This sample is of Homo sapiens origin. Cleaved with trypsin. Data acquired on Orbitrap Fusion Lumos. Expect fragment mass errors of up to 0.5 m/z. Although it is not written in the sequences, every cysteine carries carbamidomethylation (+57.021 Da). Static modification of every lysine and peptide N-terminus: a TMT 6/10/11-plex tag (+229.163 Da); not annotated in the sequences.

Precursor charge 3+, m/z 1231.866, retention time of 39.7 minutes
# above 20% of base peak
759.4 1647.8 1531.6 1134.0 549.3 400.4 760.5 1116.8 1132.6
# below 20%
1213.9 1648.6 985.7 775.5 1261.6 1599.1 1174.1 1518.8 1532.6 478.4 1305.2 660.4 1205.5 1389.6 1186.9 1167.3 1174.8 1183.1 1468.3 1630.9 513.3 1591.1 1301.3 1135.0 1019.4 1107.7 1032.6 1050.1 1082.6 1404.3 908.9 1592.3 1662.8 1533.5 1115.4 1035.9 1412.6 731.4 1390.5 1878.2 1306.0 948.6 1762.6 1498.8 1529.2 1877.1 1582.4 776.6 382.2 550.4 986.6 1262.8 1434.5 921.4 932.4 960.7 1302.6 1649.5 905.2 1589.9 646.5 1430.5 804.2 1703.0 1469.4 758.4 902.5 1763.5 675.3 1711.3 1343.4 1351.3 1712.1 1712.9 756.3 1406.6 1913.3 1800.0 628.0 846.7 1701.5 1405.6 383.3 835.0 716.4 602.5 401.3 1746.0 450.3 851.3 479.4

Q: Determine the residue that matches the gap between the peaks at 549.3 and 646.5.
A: Gap: 97.2 | Match: proline (P) | Residue mass: 97.1

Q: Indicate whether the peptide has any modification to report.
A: Modified: yes (phosphorylation on S21).

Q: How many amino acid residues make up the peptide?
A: The peptide is 29 residues long.

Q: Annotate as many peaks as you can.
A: 400.4 y3, 513.3 y4, 660.4 y5, 775.5 y6, 1019.4 y8, 1430.5 y11, 1531.6 y12, 908.9 y15^2+, 1468.3 y24^2+, 478.4 b2, 549.3 b3, 646.5 b4, 759.4 b5, 985.7 b7, 1132.6 b8, 1261.6 b9, 1518.8 b11, 1032.6 b16^2+, 1591.1 b25^2+, 382.2 y3-H2O, 758.4 y6-NH3, 602.5 y10-H3PO4^2+, 1412.6 y11-H2O, 1662.8 b27-H3PO4^2+, 1711.3 b28-H3PO4^2+, 450.3 a2, 1647.8 b12 or b26^2+, 401.3 y3 iso1, 479.4 b2 iso1, 550.4 b3 iso1, 760.5 b5 iso1, 776.6 y6 iso1, 986.6 b7 iso1, 1262.8 b9 iso1, 1532.6 y12 iso1

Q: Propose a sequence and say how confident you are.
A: TFAPLPEFEQEEDDGEVTEDS(ph)DEDFIQPR
Certainty: 98%

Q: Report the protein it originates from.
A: E3 ubiquitin-protein ligase TRIM33 (TRIM33, Q9UPN9), residues 1085 to 1113.